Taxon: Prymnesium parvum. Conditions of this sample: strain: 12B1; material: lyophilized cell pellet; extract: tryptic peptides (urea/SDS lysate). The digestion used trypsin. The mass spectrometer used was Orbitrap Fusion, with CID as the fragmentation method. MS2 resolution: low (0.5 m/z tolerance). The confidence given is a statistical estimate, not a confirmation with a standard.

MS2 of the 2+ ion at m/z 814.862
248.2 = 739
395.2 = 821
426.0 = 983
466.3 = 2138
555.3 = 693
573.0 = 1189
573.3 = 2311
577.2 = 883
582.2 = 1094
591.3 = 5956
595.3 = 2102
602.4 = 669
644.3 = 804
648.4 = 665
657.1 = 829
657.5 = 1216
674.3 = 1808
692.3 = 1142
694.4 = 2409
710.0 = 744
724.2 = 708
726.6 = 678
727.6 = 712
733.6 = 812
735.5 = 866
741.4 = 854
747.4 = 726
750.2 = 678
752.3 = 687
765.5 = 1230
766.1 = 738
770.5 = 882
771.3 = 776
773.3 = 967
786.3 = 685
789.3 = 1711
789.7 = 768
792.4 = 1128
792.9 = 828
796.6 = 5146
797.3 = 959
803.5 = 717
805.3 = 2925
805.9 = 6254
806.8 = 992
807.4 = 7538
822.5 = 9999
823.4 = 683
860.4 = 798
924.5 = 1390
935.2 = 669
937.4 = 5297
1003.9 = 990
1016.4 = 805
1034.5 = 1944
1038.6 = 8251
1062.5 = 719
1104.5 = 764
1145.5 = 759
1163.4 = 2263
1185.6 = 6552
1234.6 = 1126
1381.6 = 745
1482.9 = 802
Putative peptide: C(pyrocam)GDKFTDGAVEAFTK
Reliability: likely
Measured neutral mass: 1627.709 Da
Peak assignments:
ion	m/z
y(2)	248.2
y(3)	395.2
b(4)-H2O	426.0
y(4)	466.3
b(5)-H2O	573.3
b(5)	591.3
y(5)	595.3
y(12)-H2O(2+)	648.4
y(12)(2+)	657.5
b(6)-H2O	674.3
b(6)	692.3
y(6)	694.4
y(7)-H2O	747.4
y(7)	765.5
b(7)-H2O	789.3
precursor-H2O(2+)	805.9
b(7)	807.4
y(8)	822.5
y(8) 13C	823.4
b(9)	935.2
y(9)	937.4
b(10)-H2O	1016.4
b(10)	1034.5
y(10)	1038.6
b(11)-H2O	1145.5
b(11)	1163.4
y(11)	1185.6
b(12)	1234.6
b(13)	1381.6